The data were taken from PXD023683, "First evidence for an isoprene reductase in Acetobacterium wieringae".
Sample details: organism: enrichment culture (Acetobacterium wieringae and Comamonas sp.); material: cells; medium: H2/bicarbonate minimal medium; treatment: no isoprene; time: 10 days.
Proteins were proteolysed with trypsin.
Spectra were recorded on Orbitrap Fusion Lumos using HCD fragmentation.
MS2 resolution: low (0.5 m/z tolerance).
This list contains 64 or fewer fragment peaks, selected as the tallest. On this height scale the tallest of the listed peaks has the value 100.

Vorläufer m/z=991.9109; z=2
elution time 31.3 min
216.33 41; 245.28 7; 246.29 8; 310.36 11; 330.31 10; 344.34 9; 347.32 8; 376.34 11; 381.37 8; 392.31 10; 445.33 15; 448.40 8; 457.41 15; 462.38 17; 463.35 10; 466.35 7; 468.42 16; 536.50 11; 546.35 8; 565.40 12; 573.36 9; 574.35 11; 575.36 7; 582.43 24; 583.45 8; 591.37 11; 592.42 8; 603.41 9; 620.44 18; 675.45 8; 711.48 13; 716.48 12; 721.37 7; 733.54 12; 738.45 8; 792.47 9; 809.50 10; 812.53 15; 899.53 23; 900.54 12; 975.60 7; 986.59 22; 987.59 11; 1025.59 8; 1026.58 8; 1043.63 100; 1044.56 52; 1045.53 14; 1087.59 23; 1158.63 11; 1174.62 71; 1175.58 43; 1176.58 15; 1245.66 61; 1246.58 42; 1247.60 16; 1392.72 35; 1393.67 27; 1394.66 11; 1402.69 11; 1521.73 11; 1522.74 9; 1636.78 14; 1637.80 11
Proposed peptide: TNMDEFAMGSSTENSAYK, high, 99%
Mods: none
Molecular formula: C81H123N21O33S2
Theoretical neutral mass: 1981.8034 Da
Bonds covered: 15 of 17
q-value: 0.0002
Precursor neutral mass: 1981.807 Da
Order not fixed by the main ion series: T1-N2, Y17-K18
Peak identities:
216.33 41 b2; 245.28 7 ?; 246.29 8 ?; 310.36 11 y2; 330.31 10 b3-17; 344.34 9 ?; 347.32 8 b3; 376.34 11 ?; 381.37 8 y3; 392.31 10 ?; 445.33 15 b4-17; 448.40 8 ?; 457.41 15 ?; 462.38 17 b4; 463.35 10 ?; 466.35 7 ?; 468.42 16 y4; 536.50 11 ?; 546.35 8 ?; 565.40 12 y5-17; 573.36 9 b5-18; 574.35 11 b5-17; 575.36 7 ?; 582.43 24 y5; 583.45 8 y5 isotope; 591.37 11 b5; 592.42 8 ?; 603.41 9 ?; 620.44 18 ?; 675.45 8 ?; 711.48 13 y6; 716.48 12 ?; 721.37 7 b6-17; 733.54 12 ?; 738.45 8 b6; 792.47 9 b7-17; 809.50 10 b7; 812.53 15 y7; 899.53 23 y8; 900.54 12 y8 isotope; 975.60 7 ?; 986.59 22 y9; 987.59 11 y9 isotope; 1025.59 8 y10-18; 1026.58 8 y10-17; 1043.63 100 y10; 1044.56 52 y10 isotope; 1045.53 14 ?; 1087.59 23 ?; 1158.63 11 ?; 1174.62 71 y11; 1175.58 43 y11 isotope; 1176.58 15 ?; 1245.66 61 y12; 1246.58 42 y12 isotope; 1247.60 16 ?; 1392.72 35 y13; 1393.67 27 y13 isotope; 1394.66 11 ?; 1402.69 11 ?; 1521.73 11 y14; 1522.74 9 y14 isotope; 1636.78 14 y15; 1637.80 11 y15 isotope